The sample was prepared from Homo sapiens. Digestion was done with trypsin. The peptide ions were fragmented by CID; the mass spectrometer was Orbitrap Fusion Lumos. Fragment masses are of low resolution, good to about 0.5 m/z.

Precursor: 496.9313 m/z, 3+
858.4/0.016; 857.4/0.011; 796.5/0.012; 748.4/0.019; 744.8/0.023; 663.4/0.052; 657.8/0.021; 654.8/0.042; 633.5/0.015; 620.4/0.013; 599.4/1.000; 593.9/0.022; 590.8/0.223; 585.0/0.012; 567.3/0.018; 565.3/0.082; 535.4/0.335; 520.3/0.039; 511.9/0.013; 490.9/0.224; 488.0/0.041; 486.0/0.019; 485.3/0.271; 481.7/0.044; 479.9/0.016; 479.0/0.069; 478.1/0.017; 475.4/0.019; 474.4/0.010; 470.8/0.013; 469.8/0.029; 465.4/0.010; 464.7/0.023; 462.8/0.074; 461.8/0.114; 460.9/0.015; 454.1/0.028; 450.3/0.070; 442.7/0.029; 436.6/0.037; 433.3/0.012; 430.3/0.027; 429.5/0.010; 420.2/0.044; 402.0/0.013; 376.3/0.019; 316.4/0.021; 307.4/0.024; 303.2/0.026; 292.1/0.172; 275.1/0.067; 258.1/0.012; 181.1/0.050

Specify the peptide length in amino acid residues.
Length: 9 residues.

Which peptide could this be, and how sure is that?
* YQQFK[+229.1629]DFQR - almost certain

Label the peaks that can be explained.
292.1 b2 | 303.2 y2 | 420.2 b3 | 450.3 y3 | 461.8 y5++ | 490.9 p-H2O+++ | 520.3 b6++ | 535.4 y6++ | 565.3 y4 | 567.3 b4 | 590.8 y7-NH3++ or y7-H2O++ | 593.9 b7++ | 599.4 y7++ | 657.8 b8++ | 663.4 y8++

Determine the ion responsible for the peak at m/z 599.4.
That peak, m/z 599.4, is y7++: the last 7 residues (QFKDFQR), charge 2+.

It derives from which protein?
ATP-dependent RNA helicase DDX39A (DDX39A, O00148), residues 329 to 337; the same sequence is also encoded elsewhere (other genes: 1).

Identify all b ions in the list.
b2, b3, b4, b6, b7 and b8.